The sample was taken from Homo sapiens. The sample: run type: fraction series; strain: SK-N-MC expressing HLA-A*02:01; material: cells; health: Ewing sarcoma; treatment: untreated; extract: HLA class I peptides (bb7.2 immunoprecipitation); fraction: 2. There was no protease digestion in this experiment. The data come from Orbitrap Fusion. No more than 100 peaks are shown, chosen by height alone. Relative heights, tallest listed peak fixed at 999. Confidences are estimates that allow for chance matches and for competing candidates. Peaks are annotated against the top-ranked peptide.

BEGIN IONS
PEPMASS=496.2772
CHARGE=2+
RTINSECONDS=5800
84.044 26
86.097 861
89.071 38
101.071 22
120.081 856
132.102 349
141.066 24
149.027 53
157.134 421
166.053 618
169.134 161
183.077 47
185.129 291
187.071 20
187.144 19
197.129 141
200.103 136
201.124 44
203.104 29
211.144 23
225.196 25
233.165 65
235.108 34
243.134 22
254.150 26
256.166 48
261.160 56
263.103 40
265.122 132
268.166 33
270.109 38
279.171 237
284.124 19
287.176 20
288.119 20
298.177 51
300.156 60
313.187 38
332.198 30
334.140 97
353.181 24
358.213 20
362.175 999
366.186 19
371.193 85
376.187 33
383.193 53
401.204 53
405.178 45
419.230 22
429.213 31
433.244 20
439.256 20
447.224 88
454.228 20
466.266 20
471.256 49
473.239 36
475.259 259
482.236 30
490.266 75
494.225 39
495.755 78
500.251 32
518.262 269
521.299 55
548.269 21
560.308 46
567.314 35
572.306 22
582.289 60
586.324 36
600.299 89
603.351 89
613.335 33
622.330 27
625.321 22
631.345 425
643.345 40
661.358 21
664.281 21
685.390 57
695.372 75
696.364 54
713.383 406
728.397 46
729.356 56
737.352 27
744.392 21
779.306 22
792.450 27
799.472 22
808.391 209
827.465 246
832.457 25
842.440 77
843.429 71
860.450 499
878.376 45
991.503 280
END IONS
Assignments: 132.102 y1, 279.171 y2, 521.299 y4, 792.450 y7, 200.103 b2, 313.187 b3, 471.256 b5, 600.299 b6, 713.383 b7, 860.450 b8, 261.160 y2-H2O, 661.358 y6-H2O, 183.077 b2-NH3, 353.181 b4-NH3, 454.228 b5-NH3, 582.289 b6-H2O, 695.372 b7-H2O, 696.364 b7-NH3, 842.440 b8-H2O, 843.429 b8-NH3, 572.306 a6, 685.390 a7, 832.457 a8, 270.109 GTE-H2O internal, 288.119 GTE internal, 401.204 LGTE internal, 84.044 Imm-E-H2O, 86.097 Imm-L/I, 101.071 Imm-Q, 120.081 Imm-F
Possible sequences:
* AQLGTELFI [confident]
Modifications: none; Error: +1.3 ppm; Matched intensity: 40%; Cleavages seen: 6 of 8; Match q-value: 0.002; Source protein: Protein zyg-11 homolog B (ZYG11B, Q9C0D3); Taxon: Homo sapiens; Neutral mass: 990.540 Da; Order not fixed by the main ion series: A1-Q2, G4-T5
Probable co-eluting peptide: ALADFLPVM(+15.99) (2+, m/z 496.76): 166.053 y1, 185.129 b2, 256.166 b3, 265.122 y2, 362.175 y3, 371.193 b4, 475.259 y4, 518.262 b5, 622.330 y5, 631.345 b6, 728.397 b7, 737.352 y6, 808.391 y7, 827.465 b8